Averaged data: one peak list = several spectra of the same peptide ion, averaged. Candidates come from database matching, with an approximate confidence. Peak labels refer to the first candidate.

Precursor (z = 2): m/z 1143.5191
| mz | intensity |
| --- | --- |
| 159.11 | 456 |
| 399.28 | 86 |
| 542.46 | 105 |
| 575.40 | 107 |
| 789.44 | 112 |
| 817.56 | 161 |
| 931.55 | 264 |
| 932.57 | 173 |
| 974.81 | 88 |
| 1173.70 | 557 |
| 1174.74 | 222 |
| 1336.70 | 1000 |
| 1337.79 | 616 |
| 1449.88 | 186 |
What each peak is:
  159.11 imm(W)
  817.56 y15-H2O++
  931.55 y9+
  1173.70 y11+
  1174.74 y11+ isotope
  1336.70 y12+
  1337.79 y12+ isotope
  1449.88 y13+
Best match: FDWGEDSIYNQDAIELSAGR
Estimated confidence: toss-up, 60%
Next best: none of these (toss-up, 40%)

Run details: Species sampled: Zea mays. Fragmentation was carried out by HCD. Fragment masses are of low resolution, good to about 0.5 m/z.